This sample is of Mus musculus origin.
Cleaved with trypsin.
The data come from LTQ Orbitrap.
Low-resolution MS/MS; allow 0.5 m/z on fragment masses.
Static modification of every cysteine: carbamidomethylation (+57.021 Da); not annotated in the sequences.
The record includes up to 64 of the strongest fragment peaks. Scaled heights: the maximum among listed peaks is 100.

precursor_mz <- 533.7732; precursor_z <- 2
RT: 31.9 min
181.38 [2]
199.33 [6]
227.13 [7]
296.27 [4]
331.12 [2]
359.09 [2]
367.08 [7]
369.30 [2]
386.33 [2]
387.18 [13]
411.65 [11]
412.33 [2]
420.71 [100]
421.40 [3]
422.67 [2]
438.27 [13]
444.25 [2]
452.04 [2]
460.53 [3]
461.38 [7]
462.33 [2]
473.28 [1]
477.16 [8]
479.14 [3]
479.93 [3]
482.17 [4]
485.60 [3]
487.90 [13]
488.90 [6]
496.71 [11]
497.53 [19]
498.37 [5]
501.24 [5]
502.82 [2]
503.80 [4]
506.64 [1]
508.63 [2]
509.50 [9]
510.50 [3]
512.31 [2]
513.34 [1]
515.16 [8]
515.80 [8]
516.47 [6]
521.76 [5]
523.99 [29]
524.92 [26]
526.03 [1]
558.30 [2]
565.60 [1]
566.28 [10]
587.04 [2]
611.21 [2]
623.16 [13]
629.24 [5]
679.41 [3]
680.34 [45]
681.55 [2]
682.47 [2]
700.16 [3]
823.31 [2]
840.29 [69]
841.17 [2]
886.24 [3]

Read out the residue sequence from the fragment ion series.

Precursor: m/z 533.7732; charge: 2+; neutral mass: 1065.532 Da.

y series | from C-terminus | start H2O + H+ (19.018):
y2 296.27: +277.25 = a gap, perhaps N + Y
y3 367.08: +70.81 = A
y4 438.27: +71.19 = A
y(n) 566.28: +128.01 = a gap, perhaps K/Q, or A + G
y(n) 623.16: +56.88 = G
y(n) 680.34: +57.18 = G
y(n) 840.29: +159.95 = C(+57.02)
The whole peptide (MH+) lies 226.25 above the last y ion, matching a gap, perhaps E + P, or L/I + L/I

b series from the N-terminal end, starting value H+ (1.007):
b2 227.13: +226.12 = a gap, perhaps E + P, or L/I + L/I
b3 387.18: +160.05 = C(+57.02)
b4 444.25: +57.07 = G
b5 501.24: +56.99 = G
b(n) 629.24: +128.00 = a gap, perhaps K/Q, or A + G
b(n) 886.24: +257.00 = a gap, perhaps A + W, or C(+57.02) + P, or E + K/Q, or R + T
Subtracting water and the last b ion from MH+: 162.29 = a gap that this step does not resolve

Joining the ladders at b 886.24 and y 296.27: 114.96 = D

These steps get as far as [gap 226.12]CGG[gap 128.00]AAD[gap 162.29], leaving the gaps open.

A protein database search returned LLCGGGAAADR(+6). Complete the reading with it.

226.12 = LL (calculated 226.168)
128.00 = GA (calculated 128.059)
162.29 = R(+6) (calculated 162.121)
The whole peptide comes to 1065.533 Da, against 1065.532 measured.

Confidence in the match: confident
Peak identities:
- 227.13: b2
- 296.27: y2
- 367.08: y3
- 387.18: b3
- 411.65: y9-H2O++
- 420.71: y9++
- 438.27: y4
- 444.25: b4
- 477.16: y10++
- 501.24: b5
- 566.28: y6
- 623.16: y7
- 629.24: b7
- 680.34: y8
- 823.31: y9-NH3
- 840.29: y9
- 841.17: y9 isotope
- 886.24: b10